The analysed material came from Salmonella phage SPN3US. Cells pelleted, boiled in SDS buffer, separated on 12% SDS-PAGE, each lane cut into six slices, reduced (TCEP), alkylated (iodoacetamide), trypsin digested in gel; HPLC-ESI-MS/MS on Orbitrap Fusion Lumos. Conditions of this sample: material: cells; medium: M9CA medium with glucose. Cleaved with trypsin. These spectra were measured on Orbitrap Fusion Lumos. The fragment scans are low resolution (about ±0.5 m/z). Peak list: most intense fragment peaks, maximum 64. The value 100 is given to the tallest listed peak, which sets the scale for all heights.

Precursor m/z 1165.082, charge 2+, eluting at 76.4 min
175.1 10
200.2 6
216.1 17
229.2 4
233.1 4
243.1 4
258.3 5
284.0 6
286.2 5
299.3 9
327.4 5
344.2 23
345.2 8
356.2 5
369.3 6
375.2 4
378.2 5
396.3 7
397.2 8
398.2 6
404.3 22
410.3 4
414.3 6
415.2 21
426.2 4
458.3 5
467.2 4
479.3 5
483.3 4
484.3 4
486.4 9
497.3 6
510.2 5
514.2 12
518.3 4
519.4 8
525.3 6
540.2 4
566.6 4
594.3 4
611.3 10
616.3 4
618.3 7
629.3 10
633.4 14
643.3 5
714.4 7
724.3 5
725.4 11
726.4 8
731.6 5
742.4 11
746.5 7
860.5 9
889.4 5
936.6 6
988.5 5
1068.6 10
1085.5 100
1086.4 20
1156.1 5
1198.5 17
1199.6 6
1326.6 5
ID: SQQAVDLFNQLPQNLNDTQR
Assignment confidence: 99%
Lower-ranked matches: none
PTMs: none
Formula: C98H157N31O35
Share of listed intensity explained: 66%
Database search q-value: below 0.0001
Neutral mass: 2328.149 Da
Order taken from the database: S1-Q2, N9-Q10, T18-Q19
Annotation:
175.1 10 y1
200.2 6 ?
216.1 17 b2
229.2 4 ?
233.1 4 ?
243.1 4 ?
258.3 5 ?
284.0 6 ?
286.2 5 y2-17
299.3 9 ?
327.4 5 ?
344.2 23 b3
345.2 8 ?
356.2 5 ?
369.3 6 ?
375.2 4 ?
378.2 5 ?
396.3 7 ?
397.2 8 b4-18
398.2 6 ?
404.3 22 y3
410.3 4 ?
414.3 6 ?
415.2 21 b4
426.2 4 ?
458.3 5 ?
467.2 4 ?
479.3 5 ?
483.3 4 ?
484.3 4 ?
486.4 9 ?
497.3 6 b5-17
510.2 5 ?
514.2 12 b5
518.3 4 ?
519.4 8 y4
525.3 6 ?
540.2 4 ?
566.6 4 ?
594.3 4 ?
611.3 10 b6-18
616.3 4 y5-17
618.3 7 ?
629.3 10 b6
633.4 14 y5
643.3 5 ?
714.4 7 a7
724.3 5 b7-18
725.4 11 b7-17
726.4 8 ?
731.6 5 ?
742.4 11 b7
746.5 7 y6
860.5 9 y7
889.4 5 b8
936.6 6 ?
988.5 5 y8
1068.6 10 y9-17
1085.5 100 y9
1086.4 20 y9 13C
1156.1 5 precursor-18(2+)
1198.5 17 y10
1199.6 6 y10 13C
1326.6 5 ?